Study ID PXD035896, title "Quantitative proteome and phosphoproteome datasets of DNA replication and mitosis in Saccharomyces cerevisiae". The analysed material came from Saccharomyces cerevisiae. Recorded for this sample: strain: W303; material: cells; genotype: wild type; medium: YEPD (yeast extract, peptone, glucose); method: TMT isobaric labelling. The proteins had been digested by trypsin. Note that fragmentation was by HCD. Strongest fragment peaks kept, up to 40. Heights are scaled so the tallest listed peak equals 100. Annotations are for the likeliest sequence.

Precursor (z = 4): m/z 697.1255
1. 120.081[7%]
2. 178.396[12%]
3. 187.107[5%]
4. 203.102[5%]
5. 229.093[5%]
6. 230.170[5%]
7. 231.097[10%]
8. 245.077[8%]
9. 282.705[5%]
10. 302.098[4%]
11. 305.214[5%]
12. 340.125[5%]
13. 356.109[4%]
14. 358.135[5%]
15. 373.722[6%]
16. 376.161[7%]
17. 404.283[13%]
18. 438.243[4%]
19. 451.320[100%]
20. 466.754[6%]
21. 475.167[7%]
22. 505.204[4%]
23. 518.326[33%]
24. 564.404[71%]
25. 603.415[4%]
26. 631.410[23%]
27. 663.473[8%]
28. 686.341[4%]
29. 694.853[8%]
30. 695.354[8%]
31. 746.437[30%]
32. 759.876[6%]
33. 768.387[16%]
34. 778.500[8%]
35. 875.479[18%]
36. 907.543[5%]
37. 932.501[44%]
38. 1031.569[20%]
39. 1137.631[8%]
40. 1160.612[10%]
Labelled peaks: {"imm F": 120.081, "internal-TE-CO": 203.102, "internal-NN": 229.093, "internal-TE": 231.097, "internal-DE": 245.077, "y2++": 282.705, "internal-DEG": 302.098, "cleaved tag": 305.214, "internal-ENN-H2O": 340.125, "internal-ENN": 358.135, "internal-NNF": 376.161, "b1+": 404.283, "y1+": 451.320, "internal-TEED": 475.167, "internal-ENNF": 505.204, "b2+": 518.326, "y2+": 564.404, "a3+": 603.415, "b3+": 631.410, "y3+": 663.473, "b4+": 746.437, "y4+": 778.500, "b5+": 875.479, "y5+": 907.543, "b6+": 932.501, "b7+": 1031.569, "y7+": 1137.631, "b8+": 1160.612}
First choice: [+304.2071]-VNIDEGVENNFITEEDVIK[+304.2071]
ID confidence: 99%
Elemental formula: C110[13C]14H199N25[15N]4O42; Monoisotopic mass: 2784.4679 Da; Precursor error: +1.8 ppm; Backbone bonds with an ion: 14 of 18; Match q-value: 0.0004; Measured neutral mass: 2784.473 Da